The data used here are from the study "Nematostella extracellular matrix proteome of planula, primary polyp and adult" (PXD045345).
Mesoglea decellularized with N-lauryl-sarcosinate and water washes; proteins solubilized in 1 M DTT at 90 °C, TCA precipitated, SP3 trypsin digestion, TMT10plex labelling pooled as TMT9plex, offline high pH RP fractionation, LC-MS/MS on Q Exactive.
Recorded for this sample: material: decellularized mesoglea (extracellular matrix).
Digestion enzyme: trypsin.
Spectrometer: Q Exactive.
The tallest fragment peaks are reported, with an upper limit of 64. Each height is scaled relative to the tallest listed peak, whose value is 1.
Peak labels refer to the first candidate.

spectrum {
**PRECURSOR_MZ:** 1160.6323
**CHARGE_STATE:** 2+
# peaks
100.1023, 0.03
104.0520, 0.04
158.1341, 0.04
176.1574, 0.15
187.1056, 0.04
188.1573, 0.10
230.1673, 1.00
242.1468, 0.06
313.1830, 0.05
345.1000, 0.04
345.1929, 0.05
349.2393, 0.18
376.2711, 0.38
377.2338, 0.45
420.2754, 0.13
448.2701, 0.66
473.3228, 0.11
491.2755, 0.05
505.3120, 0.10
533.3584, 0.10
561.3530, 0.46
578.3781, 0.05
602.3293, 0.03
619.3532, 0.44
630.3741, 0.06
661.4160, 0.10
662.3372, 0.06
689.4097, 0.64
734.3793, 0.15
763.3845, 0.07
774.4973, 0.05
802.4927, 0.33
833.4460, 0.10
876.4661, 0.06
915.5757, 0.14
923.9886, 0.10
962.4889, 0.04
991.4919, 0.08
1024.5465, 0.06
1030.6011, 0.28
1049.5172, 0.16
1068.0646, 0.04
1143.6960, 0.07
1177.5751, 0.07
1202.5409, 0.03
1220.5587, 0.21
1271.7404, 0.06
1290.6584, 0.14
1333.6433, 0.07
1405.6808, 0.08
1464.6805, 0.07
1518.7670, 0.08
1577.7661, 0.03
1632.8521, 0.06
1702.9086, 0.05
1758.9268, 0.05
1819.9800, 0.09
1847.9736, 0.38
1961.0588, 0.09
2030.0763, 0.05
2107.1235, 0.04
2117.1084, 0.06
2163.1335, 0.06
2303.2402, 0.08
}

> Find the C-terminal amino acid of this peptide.
Lysine, K.

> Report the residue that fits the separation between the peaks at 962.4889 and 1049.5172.
They sit 87.0283 apart, and that matches serine (S) (residue mass 87.0320).

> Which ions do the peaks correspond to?
mz,ion
230.1673,whole tag
242.1468,IQ internal
313.1830,AIQ internal
349.2393,a_1+
376.2711,y_1+
377.2338,b_1+
420.2754,a_2+
448.2701,b_2+
505.3120,y_2+
533.3584,a_3+
561.3530,b_3+
602.3293,y_3-NH3+
619.3532,y_3+
661.4160,a_4+
689.4097,b_4+
734.3793,y_4+
774.4973,a_5+
802.4927,b_5+
833.4460,y_5+
915.5757,b_6+
962.4889,y_6+
1030.6011,b_7+
1049.5172,y_7+
1177.5751,y_8+
1271.7404,b_9+
1290.6584,y_9+
1405.6808,y_10+
1518.7670,y_11+

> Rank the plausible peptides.
(tmt)-FAIQIIDLQSEVDNEK(tmt)
Reliability: 0.99

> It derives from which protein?
Peptidase M14 domain-containing protein (NEMVEDRAFT_v1g98336, A7RYY0), residues 66 to 81.

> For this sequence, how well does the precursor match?
The calculated m/z is 1160.6437, so the error is -9.8 ppm.

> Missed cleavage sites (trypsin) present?
There are none.